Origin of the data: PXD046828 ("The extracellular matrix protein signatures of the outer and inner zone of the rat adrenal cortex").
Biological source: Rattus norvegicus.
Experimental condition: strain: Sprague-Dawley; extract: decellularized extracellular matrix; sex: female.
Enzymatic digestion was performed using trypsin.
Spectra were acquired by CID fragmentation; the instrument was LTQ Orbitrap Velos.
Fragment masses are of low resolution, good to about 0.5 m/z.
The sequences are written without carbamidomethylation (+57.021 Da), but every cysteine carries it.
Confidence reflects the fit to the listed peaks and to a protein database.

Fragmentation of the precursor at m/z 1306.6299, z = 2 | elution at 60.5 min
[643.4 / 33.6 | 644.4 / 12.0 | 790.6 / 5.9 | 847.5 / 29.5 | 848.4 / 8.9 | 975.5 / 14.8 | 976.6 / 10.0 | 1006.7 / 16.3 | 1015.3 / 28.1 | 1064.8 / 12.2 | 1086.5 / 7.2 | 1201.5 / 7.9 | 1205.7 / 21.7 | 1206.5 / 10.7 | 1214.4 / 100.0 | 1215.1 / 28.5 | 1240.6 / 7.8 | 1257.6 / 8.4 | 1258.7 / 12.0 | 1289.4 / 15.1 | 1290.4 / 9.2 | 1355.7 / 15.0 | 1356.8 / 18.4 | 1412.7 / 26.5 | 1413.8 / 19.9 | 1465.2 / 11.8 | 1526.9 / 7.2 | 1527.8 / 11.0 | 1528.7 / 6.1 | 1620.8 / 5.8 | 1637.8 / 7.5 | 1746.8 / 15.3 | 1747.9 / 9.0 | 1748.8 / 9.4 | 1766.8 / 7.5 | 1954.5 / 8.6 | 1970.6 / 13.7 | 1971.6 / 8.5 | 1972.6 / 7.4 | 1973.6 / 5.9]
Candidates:
  GQP(ox)GEVGPQGYNGPP(ox)GLQGFP(ox)GLQGR (65%)
Precursor neutral mass: 2611.245 Da
Assigned peaks: 643.4 = y6, 644.4 = y6 13C, 790.6 = y7, 847.5 = y8, 975.5 = y9, 976.6 = y9 13C, 1015.3 = y20++, 1064.8 = y21++, 1086.5 = b11, 1214.4 = y24++, 1257.6 = b13, 1258.7 = y12, 1355.7 = y13, 1412.7 = y14, 1413.8 = y14 13C, 1526.9 = y15, 1620.8 = b17-NH3, 1637.8 = b17, 1746.8 = y17, 1747.9 = y17 13C